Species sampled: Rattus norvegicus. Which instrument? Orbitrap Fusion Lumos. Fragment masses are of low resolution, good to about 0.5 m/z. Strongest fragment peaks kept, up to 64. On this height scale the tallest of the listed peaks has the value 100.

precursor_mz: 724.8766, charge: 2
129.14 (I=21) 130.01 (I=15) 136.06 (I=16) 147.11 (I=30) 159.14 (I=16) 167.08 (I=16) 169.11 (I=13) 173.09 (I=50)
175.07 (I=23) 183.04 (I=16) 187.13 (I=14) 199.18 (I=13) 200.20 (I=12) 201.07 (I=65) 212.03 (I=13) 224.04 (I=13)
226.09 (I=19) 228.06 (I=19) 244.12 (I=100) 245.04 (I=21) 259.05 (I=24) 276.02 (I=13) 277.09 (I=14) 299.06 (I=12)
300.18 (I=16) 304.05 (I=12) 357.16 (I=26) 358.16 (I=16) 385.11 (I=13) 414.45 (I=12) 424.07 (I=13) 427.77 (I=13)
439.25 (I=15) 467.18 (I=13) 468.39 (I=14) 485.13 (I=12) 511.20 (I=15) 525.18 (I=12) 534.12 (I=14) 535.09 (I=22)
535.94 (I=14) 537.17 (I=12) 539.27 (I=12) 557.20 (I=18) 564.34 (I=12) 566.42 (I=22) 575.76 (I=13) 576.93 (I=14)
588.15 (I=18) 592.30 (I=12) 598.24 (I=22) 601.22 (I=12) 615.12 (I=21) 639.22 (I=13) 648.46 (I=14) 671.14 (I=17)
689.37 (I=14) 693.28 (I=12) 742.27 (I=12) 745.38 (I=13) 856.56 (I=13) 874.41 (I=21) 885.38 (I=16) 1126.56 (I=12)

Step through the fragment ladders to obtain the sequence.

Taking the precursor at m/z 724.8766 with its charge of 2+, we get a neutral mass of 1447.739 Da.

From the C-terminus, the y series, with water plus one proton (19.018) as its origin:
y1 147.11: +128.09 = K/Q
y2 244.12: +97.01 = P
y3 357.16: +113.04 = L/I
y4 485.13: +127.97 = K/Q
y5 598.24: +113.11 = L/I
y6 745.38: +147.14 = F
y7 874.41: +129.03 = E
From the last y ion to the whole peptide (MH+): 574.34 = an unassigned stretch

Reading the b ions from the N-terminus, with a proton (1.007) as the start:
b2 201.07: +200.06 = possibly A + E, or C + P, or L/I + S, or T + V (order not shown)
b3 300.18: +99.11 = V

Joining the ladders at b 300.18 and y 874.41: 275.16 = possibly F + K/Q, or K/Q + M(+15.99) (order not shown)

What the steps support is <200.06>V<275.16>EFL(K/Q)LP(K/Q); they leave the rest open. L is written for L/I.

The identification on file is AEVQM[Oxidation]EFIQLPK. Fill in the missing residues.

Gap 200.06 -> AE (200.080)
Gap 275.16 -> QM[Oxidation] (275.094)
The peptide's calculated mass is 1447.738 Da.

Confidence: 99%
Ion assignments:
147.11: y1 +K
244.12: y2 +P
357.16: y3 +L
485.13: y4 +Q
598.24: y5 +I
745.38: y6 +F
874.41: y7 +E
511.20: y8 2+ +M[Oxidation]
689.37: y11 2+ +EVQ
201.07: b2 +AE
300.18: b3 +V
226.09: y2-H2O
183.04: b2-H2O
557.20: b5-H2O
173.09: a2